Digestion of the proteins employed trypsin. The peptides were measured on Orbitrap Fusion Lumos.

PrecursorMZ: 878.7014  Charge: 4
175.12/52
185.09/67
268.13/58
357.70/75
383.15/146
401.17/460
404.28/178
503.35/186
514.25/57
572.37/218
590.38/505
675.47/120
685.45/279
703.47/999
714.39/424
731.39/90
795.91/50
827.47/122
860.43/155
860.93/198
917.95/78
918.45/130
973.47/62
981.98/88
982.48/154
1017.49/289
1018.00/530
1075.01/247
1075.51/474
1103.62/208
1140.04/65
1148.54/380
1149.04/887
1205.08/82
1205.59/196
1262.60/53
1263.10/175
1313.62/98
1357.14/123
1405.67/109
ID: [TMTpro]-VVSLPSTDIFDAQDEEYRESVLPSNVAAR (confidence 0.99)
Chemical formula: C147[13C]7H244N38[15N]2O53; Bond coverage: 17 of 28; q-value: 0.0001; Observed mass: 3510.776 Da; Residues whose order the peaks leave open: P5-T7, Y17-V21, P23-A28
Fragment matches: 175.12 (y1); 185.09 (int PS); 357.70 (y7 2+); 401.17 (int PSTD); 404.28 (b1); 503.35 (b2); 514.25 (int PSTDI); 572.37 (b3-H2O); 590.38 (b3); 675.47 (a4); 685.45 (b4-H2O); 703.47 (b4); 714.39 (y7); 731.39 (y13 2+); 795.91 (y14 2+); 827.47 (y8); 860.43 (y15 2+); 860.93 (y15 2+ 13C); 917.95 (y16 2+); 918.45 (y16 2+ 13C); 973.47 (y17-NH3 2+); 981.98 (y17 2+); 982.48 (y17 2+ 13C); 1017.49 (y18 2+); 1018.00 (y18 2+ 13C); 1075.01 (y19 2+); 1075.51 (y19 2+ 13C); 1103.62 (b8); 1140.04 (y20-NH3 2+); 1148.54 (y20 2+); 1149.04 (y20 2+ 13C); 1205.08 (y21 2+); 1205.59 (y21 2+ 13C); 1262.60 (y22 2+)